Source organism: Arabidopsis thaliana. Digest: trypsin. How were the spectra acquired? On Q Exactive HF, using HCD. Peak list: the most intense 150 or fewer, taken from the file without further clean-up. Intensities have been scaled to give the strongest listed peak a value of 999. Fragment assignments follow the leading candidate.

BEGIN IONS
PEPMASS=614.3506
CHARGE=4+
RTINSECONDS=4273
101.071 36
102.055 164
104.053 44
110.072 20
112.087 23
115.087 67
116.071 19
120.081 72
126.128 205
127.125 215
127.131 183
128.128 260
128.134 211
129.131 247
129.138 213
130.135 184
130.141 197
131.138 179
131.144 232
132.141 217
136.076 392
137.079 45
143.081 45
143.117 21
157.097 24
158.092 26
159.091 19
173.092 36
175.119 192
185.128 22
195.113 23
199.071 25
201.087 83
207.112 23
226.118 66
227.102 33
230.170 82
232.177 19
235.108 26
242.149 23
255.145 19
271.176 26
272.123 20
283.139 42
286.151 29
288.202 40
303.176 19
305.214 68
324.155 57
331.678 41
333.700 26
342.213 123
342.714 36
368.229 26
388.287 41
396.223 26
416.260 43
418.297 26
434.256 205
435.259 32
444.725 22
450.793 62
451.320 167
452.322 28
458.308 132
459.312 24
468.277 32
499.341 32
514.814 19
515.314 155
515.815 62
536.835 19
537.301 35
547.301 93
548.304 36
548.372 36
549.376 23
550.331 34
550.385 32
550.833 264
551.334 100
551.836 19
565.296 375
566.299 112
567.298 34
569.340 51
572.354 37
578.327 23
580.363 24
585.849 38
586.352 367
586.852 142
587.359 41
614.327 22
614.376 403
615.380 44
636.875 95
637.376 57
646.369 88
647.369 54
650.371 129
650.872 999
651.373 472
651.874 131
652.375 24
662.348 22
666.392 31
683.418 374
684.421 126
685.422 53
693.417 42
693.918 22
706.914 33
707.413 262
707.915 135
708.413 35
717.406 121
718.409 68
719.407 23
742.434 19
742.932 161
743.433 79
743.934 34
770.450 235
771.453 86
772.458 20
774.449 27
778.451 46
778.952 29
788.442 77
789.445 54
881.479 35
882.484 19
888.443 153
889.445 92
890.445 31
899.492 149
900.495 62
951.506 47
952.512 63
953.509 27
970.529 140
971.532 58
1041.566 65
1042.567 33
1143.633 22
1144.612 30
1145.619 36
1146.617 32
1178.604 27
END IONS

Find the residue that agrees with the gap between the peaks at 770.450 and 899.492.
The gap amounts to 129.042; the matching residue is glutamate (E) at residue mass 129.043.

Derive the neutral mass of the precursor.
2453.373 Da = 4 × (m/z − 1.00728).

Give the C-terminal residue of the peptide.
Residue: arginine (R).

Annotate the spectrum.
  175.119 y1
  288.202 y2
  458.308 y4
  683.418 y6
  342.213 y6^2
  770.450 y7
  899.492 y8
  970.529 y9
  1041.566 y10
  468.277 b1
  450.793 b2^2
  515.314 b3^2
  550.833 b4^2
  586.352 b5^2
  650.872 b6^2
  707.413 b7^2
  742.932 b8^2
  778.451 b9^2
  158.092 y1-NH3
  271.176 y2-NH3
  569.340 y5-NH3
  666.392 y6-NH3
  333.700 y6-NH3^2
  881.479 y8-H2O
  952.512 y9-H2O
  115.087 internal AA-CO
  143.081 internal AA
  173.092 internal EA-CO
  185.128 internal LA
  201.087 internal EA
  226.118 internal PQ
  272.123 internal EAA
  283.139 internal PQG
  396.223 internal PQGI
  101.071 immonium Q
  102.055 immonium E
  112.087 immonium R-NH3
  136.076 immonium Y
  305.214 tag ion
  126.128 tag reporter
  127.125 tag reporter
  127.131 tag reporter
  128.128 tag reporter
  128.134 tag reporter
  129.131 tag reporter
  129.138 tag reporter
  130.135 tag reporter
  130.141 tag reporter
  131.138 tag reporter
  131.144 tag reporter
  132.141 tag reporter
  137.079 immonium Y M+1
  342.714 y6^2 M+1
  459.312 y4 M+1
  515.815 b3^2 M+1
  551.334 b4^2 M+1
  551.836 b4^2 M+2
  586.852 b5^2 M+1
  587.359 b5^2 M+2
  651.373 b6^2 M+1
  651.874 b6^2 M+2
  652.375 b6^2 M+3
  684.421 y6 M+1
  685.422 y6 M+2
  707.915 b7^2 M+1
  708.413 b7^2 M+2
  743.433 b8^2 M+1
  743.934 b8^2 M+2
  771.453 y7 M+1
  772.458 y7 M+2
  778.952 b9^2 M+1
  882.484 y8-H2O M+1
  900.495 y8 M+1
  953.509 y9-H2O M+1
  971.532 y9 M+1
  1042.567 y10 M+1

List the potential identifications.
(+304.21)-YK(+304.21)EAAELAAESPQGILR 99%
Probable second peptide in the scan: (+304.21)-EMPPEYAAVMIQR, charge 3, m/z 613.65; its peaks: y2 303.176, y3 416.260, y4 547.301, b2 565.296, y5 646.369, b3 662.348, y6 717.406, y7 788.442, b5 888.443, y8 951.506